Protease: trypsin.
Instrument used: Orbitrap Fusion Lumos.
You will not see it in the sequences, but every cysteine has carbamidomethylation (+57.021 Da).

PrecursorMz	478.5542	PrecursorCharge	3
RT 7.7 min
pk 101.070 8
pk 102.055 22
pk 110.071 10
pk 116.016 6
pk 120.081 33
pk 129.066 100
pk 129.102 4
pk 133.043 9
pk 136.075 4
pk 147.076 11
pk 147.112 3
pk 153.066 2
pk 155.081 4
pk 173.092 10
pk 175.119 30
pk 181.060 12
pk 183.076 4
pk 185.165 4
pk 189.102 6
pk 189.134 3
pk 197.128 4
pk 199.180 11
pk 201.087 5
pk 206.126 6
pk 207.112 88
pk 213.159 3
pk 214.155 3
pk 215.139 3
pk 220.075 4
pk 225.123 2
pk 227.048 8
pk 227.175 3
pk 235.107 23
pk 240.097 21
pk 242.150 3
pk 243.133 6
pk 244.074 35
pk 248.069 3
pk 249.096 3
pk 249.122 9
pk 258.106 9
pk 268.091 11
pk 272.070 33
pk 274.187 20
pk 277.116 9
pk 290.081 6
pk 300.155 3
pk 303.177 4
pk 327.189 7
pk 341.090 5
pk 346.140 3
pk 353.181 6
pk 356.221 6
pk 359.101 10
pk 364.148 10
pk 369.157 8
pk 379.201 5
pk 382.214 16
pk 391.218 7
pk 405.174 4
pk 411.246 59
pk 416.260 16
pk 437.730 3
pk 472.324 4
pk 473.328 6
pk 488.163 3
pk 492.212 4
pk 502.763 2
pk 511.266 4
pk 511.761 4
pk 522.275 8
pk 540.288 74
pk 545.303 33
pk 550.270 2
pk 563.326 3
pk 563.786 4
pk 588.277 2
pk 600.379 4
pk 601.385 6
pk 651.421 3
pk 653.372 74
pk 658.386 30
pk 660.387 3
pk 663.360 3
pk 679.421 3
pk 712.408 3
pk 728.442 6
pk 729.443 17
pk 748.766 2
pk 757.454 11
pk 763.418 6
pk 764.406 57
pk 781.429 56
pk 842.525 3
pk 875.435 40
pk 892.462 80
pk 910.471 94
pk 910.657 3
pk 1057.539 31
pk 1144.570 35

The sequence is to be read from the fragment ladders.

Given a precursor m/z of 478.5542 and a charge of 3+, the neutral mass equals 1432.641 Da.

Take water plus a proton (19.018) as the start and read the y series from the C-terminus:
y1 175.119: +156.101 = R
y2 274.187: +99.068 = V
y3 411.246: +137.059 = H
y4 540.288: +129.042 = E
y5 653.372: +113.084 = L/I
y6 781.429: +128.057 = Q
y7 910.471: +129.042 = E
y8 1057.539: +147.068 = F
y9 1144.570: +87.031 = S
What remains between the final y ion and the whole peptide (MH+)? 289.08 = a mass that would fit C(+57.02) + E

These steps get as far as [289.08]SFEQLEHVR, leaving the gaps open. L is written for L/I.

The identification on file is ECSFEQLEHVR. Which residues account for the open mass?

289.08 = EC(cam) (calculated 289.073)
Whole peptide: calculated 1432.641 Da, measured 1432.641.

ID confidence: 99%
What each peak is: 175.119 (y1) | 274.187 (y2) | 411.246 (y3) | 206.126 (y3^2) | 540.288 (y4) | 653.372 (y5) | 327.189 (y5^2) | 781.429 (y6) | 391.218 (y6^2) | 910.471 (y7) | 1057.539 (y8) | 1144.570 (y9) | 290.081 (b2) | 522.275 (y4-H2O) | 763.418 (y6-H2O) | 764.406 (y6-NH3) | 382.214 (y6-H2O^2) | 892.462 (y7-H2O) | 563.786 (y9-H2O^2) | 272.070 (b2-H2O) | 359.101 (b3-H2O) | 102.055 (a1) | 207.112 (internal SF-CO) | 214.155 (internal QL-CO) | 215.139 (internal LE-CO) | 220.075 (internal CS-CO) | 225.123 (internal LE-H2O) | 235.107 (internal SF) | 240.097 (internal EQ-H2O) | 242.150 (internal QL) | 243.133 (internal LE) | 248.069 (internal CS) | 249.122 (internal FE-CO) | 258.106 (internal EQ) | 277.116 (internal FE) | 346.140 (internal SFE-H2O) | 364.148 (internal SFE) | 405.174 (internal FEQ) | 101.070 (imm. Q) | 110.071 (imm. H) | 120.081 (imm. F) | 133.043 (imm. C(cam))